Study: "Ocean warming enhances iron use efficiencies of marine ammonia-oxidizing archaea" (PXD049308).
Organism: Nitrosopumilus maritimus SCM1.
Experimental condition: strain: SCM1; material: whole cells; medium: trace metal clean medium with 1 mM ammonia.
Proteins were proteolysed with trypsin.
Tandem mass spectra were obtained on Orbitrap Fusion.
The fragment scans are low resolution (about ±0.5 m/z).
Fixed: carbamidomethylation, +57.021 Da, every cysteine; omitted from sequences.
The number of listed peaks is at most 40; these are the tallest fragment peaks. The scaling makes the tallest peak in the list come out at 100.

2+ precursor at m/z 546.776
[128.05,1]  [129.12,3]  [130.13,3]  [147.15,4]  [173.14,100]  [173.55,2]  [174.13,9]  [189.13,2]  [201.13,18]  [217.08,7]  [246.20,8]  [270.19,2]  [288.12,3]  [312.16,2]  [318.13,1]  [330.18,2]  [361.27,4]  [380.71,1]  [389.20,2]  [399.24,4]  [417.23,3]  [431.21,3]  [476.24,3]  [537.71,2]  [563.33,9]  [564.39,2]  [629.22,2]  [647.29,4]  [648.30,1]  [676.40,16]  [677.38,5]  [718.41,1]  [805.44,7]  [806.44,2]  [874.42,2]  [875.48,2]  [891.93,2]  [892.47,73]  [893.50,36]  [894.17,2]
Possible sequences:
- SISELSDDVK: confident, 99%
Monoisotopic mass: 1091.5346 Da; Organism: Nitrosopumilus maritimus; Neutral mass: 1091.537 Da; Order not fixed by the main ion series: S1-I2
Fragment annotation: y1+ (147.15); y2+ (246.20); y3+ (361.27); y4+ (476.24); y5+ (563.33); y6+ (676.40); y7+ (805.44); y8+ (892.47); b2+ (201.13); b3+ (288.12); b4+ (417.23); y1-H2O+ (129.12); b3-H2O+ (270.19); b4-H2O+ (399.24); a2+ (173.14); y5+ isotope (564.39); y6+ isotope (677.38); y7+ isotope (806.44); y8+ isotope (893.50)